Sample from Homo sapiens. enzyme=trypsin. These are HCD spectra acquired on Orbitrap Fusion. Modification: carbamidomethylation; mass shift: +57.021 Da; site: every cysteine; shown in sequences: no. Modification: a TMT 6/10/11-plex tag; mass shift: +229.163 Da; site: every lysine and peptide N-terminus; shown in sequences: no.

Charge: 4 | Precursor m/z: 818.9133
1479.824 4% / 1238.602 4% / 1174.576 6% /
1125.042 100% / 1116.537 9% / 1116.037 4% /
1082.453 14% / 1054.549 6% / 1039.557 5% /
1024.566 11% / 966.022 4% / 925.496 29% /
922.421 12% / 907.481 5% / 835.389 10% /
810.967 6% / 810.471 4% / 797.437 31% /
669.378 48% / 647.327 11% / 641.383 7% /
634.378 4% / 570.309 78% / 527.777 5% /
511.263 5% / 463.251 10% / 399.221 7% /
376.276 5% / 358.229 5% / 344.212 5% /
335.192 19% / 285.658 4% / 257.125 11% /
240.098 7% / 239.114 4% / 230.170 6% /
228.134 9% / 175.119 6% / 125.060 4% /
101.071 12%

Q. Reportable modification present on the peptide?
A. No modifications to list.

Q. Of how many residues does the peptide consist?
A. Number of residues: 27.

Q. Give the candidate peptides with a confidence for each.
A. GGPEVQQVPAGERPLWFICSGMGTQWR
ID confidence: 99%
Could also be: n/a

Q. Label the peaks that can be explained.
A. 175.119 = y(1) +R, 647.327 = y(5), 835.389 = y(7) +GM, 922.421 = y(8) +S, 1082.453 = y(9) +C, 1125.042 = y(19)(2+), 1174.576 = y(20)(2+) +V, 1238.602 = y(21)(2+) +Q, 344.212 = b(2) +GG, 570.309 = b(4) +PE, 669.378 = b(5) +V, 797.437 = b(6) +Q, 925.496 = b(7) +Q, 1024.566 = b(8) +V, 966.022 = b(16)(2+), 1039.557 = b(17)(2+) +F, 1116.037 = y(19)-H2O(2+), 1116.537 = y(19)-NH3(2+), 907.481 = b(7)-H2O, 641.383 = a(5), 228.134 = internal VQ, 257.125 = internal QQ, 511.263 = internal PAGER, 101.071 = imm(Q), 230.170 = cleaved tag

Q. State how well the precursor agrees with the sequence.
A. Computed m/z 818.9128, giving +0.6 ppm error.